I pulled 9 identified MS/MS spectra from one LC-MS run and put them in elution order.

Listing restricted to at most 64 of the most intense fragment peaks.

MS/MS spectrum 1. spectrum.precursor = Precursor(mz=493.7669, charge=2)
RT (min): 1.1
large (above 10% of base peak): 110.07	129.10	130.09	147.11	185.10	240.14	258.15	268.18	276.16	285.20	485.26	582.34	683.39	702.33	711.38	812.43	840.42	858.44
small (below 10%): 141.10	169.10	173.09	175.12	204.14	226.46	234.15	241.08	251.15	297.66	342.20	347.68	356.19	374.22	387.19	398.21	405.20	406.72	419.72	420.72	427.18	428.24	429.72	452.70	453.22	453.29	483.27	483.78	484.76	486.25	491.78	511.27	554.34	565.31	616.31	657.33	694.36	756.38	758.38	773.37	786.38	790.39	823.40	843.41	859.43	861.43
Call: KRPAEEEK 0.99
Modified residues: none
Intensity explained: 74%
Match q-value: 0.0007
Ions assigned:
147.11,y1 +K
276.16,y2 +E
405.20,y3 +E
702.33,y6 +PAE
858.44,y7 +R
429.72,y7 2+
285.20,b2 +KR
453.29,b4 +PA
582.34,b5 +E
711.38,b6 +E
356.19,b6 2+
840.42,b7 +E
420.72,b7 2+
129.10,y1-H2O
130.09,y1-NH3
258.15,y2-H2O
387.19,y3-H2O
268.18,b2-NH3
565.31,b5-NH3
694.36,b6-NH3
347.68,b6-NH3 2+
823.40,b7-NH3
554.34,a5
683.39,a6
812.43,a7
484.76,prec-H2O 2+
141.10,int(PA-CO)
169.10,int(PA)
427.18,int(PAEE)

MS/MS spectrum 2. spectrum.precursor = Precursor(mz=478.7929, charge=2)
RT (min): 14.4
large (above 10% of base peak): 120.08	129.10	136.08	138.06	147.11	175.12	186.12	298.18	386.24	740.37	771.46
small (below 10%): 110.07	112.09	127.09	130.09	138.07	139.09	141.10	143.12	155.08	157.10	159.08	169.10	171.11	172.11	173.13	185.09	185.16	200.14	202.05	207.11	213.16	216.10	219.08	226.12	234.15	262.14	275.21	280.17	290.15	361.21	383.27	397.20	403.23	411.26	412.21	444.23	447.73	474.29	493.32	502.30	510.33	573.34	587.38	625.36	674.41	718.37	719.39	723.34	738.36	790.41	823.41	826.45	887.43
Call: GKPSIIVDK 0.99
Modified residues: none
Intensity explained: 53%
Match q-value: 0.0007
Ions assigned:
147.11,y1 +K
262.14,y2 +D
361.21,y3 +V
474.29,y4 +I
587.38,y5 +I
674.41,y6 +S
771.46,y7 +P
386.24,y7 2+
186.12,b2 +GK
129.10,y1-H2O
130.09,y1-NH3
169.10,b2-NH3
280.17,int(PSI-H2O)
298.18,int(PSI)
411.26,int(PSII)
510.33,int(PSIIV)
625.36,int(PSIIVD)

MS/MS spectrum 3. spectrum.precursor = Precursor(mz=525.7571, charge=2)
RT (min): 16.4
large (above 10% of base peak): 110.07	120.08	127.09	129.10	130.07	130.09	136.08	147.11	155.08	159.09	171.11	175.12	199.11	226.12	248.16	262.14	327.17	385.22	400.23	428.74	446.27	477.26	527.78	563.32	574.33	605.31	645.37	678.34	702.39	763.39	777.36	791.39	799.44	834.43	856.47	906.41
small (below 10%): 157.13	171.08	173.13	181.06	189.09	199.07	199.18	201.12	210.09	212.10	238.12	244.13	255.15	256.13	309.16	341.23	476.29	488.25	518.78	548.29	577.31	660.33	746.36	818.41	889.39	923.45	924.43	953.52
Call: ESGVDSTSLR 0.90
Modified residues: none
Intensity explained: 14%
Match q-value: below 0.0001
Ions assigned:
175.12,y1 +R
476.29,y4 +TSL
563.32,y5 +S
678.34,y6 +D
834.43,y8 +GV
660.33,y6-H2O
199.07,b2-H2O
189.09,a2

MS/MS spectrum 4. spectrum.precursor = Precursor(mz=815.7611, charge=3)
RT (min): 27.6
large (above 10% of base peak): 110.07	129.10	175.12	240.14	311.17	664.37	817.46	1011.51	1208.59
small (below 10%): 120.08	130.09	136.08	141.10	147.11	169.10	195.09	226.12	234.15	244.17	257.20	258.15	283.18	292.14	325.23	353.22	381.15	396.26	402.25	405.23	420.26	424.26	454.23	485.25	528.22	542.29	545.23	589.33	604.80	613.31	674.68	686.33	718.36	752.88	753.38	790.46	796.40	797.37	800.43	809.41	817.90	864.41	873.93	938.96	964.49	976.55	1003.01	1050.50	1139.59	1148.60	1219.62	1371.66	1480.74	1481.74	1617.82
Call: APAAIPGHLHGGQAQAHLEALEEK 0.90
Modified residues: none
Intensity explained: 38%
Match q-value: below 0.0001
Ions assigned:
147.11,y1 +K
589.33,y5
718.36,y6 +E
1480.74,y14
1617.82,y15 +H
809.41,y15 2+
1011.51,y19 2+
169.10,b2 +AP
240.14,b3 +A
311.17,b4 +A
424.26,b5 +I
129.10,y1-H2O
130.09,y1-NH3
258.15,y2-H2O
1003.01,y19-NH3 2+
141.10,a2
283.18,a4
396.26,a5
292.14,int(PGH)
353.22,int(PAAI)
542.29,int(PGHLH)
110.07,imm. H
1481.74,y14 iso1

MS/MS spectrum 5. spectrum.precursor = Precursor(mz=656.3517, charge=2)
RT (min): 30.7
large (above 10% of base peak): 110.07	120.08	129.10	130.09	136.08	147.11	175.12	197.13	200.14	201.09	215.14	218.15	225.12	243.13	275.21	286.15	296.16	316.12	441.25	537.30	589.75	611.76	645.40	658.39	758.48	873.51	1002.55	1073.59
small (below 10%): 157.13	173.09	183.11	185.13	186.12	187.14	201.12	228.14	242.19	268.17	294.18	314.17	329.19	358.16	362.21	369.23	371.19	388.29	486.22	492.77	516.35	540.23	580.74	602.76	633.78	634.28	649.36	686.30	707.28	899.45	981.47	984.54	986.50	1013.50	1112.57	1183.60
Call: KAVNFYEELAK 0.99
Modified residues: none
Intensity explained: 25%
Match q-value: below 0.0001
Ions assigned:
147.11,y1 +K
218.15,y2 +A
899.45,y7
1013.50,y8 +N
1112.57,y9 +V
1183.60,y10 +A
200.14,b2 +KA
981.47,b8
129.10,y1-H2O
130.09,y1-NH3
201.12,y2-NH3
183.11,b2-NH3
120.08,imm. F
136.08,imm. Y

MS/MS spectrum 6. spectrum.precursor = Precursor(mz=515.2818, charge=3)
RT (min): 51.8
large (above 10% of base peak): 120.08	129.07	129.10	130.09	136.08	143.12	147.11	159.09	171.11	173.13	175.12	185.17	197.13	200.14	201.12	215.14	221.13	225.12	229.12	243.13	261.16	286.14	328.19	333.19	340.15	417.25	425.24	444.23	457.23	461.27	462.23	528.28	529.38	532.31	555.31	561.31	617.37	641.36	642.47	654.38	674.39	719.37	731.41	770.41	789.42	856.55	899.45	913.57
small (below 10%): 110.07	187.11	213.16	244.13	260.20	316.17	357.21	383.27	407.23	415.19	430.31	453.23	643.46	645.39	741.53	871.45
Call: ERELLEELASLNK 0.99
Modified residues: none
Intensity explained: 22%
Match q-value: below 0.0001
Ions assigned:
147.11,y1 +K
261.16,y2 +N
461.27,y4 +SL
532.31,y5 +A
645.39,y6 +L
415.19,b3 +ERE
528.28,b4 +L
641.36,b5 +L
770.41,b6 +E
899.45,b7 +E
129.10,y1-H2O
130.09,y1-NH3
244.13,y2-NH3
357.21,y3-NH3
871.45,a7
Likely also present: IGDVIVAVIK (2+), giving b2 171.11, y2 260.20, b3 286.14, y4 430.31, y5 529.38, y7 741.53, y8 856.55, y9 913.57

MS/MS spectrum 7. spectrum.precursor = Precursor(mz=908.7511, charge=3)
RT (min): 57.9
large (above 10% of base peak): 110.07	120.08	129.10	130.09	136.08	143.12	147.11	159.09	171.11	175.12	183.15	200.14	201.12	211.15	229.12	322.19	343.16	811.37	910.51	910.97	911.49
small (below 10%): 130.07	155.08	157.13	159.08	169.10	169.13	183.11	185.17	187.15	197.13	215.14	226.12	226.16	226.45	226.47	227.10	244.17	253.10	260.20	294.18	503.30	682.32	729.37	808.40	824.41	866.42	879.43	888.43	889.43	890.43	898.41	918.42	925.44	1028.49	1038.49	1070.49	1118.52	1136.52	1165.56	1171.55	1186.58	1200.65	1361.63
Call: LDNIEDTAQSYLNEGHIEASSDFR 0.90
Modified residues: none
Intensity explained: 30%
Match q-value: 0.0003
Ions assigned:
175.12,y1 +R
322.19,y2 +F
682.32,y6
811.37,y7 +E
1118.52,y10 +GHI
1361.63,y12 +NE
1070.49,y19 2+
229.12,b2 +LD
343.16,b3 +N
918.42,y16-NH3 2+
201.12,a2
110.07,imm. H
120.08,imm. F
136.08,imm. Y

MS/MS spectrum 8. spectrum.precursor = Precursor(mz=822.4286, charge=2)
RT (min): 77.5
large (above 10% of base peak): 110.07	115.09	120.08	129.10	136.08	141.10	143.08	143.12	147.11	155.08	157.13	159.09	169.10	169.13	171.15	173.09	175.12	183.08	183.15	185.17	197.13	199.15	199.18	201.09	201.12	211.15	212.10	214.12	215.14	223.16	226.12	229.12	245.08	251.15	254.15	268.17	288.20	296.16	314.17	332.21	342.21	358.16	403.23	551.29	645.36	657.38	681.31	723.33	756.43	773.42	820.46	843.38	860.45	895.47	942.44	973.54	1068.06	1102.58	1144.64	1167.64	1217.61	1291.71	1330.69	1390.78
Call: EALIDELSQELDIR 0.99
Modified residues: none
Intensity explained: 38%
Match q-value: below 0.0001
Ions assigned:
175.12,y1 +R
288.20,y2 +I
403.23,y3 +D
645.36,y5 +EL
773.42,y6 +Q
860.45,y7 +S
973.54,y8 +L
1102.58,y9 +E
1217.61,y10 +D
1330.69,y11 +I
201.09,b2 +EA
314.17,b3 +L
183.08,b2-H2O
296.16,b3-H2O
173.09,a2
342.21,int(LID)
358.16,int(IDE)

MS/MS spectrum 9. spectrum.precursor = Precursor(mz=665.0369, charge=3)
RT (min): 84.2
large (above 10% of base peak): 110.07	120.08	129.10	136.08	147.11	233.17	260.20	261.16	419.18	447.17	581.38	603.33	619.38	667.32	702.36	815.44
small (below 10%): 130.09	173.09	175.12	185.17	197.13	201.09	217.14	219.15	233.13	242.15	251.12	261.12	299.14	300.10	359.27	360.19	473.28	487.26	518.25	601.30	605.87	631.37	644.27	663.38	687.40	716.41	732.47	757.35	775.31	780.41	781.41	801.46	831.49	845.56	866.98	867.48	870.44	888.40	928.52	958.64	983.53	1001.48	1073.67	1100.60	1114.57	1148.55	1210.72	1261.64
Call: LFMLDYHDLLLPYVLK 0.99
Modified residues: none
Intensity explained: 55%
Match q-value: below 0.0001
Ions assigned:
147.11,y1 +K
260.20,y2 +L
359.27,y3 +V
619.38,y5 +PY
732.47,y6 +L
845.56,y7 +L
958.64,y8 +L
1073.67,y9 +D
1210.72,y10 +H
605.87,y10 2+
687.40,y11 2+ +Y
801.46,y13 2+ +LD
866.98,y14 2+ +M
261.16,b2 +LF
1148.55,b9
1261.64,b10 +L
129.10,y1-H2O
130.09,y1-NH3
233.17,a2
233.13,int(PY-CO)
261.12,int(PY)
360.19,int(PYV)
473.28,int(LPYV)
110.07,imm. H
120.08,imm. F
136.08,imm. Y
867.48,y14 2+ iso1

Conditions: The protease used was trypsin. Method used for fragmentation: HCD.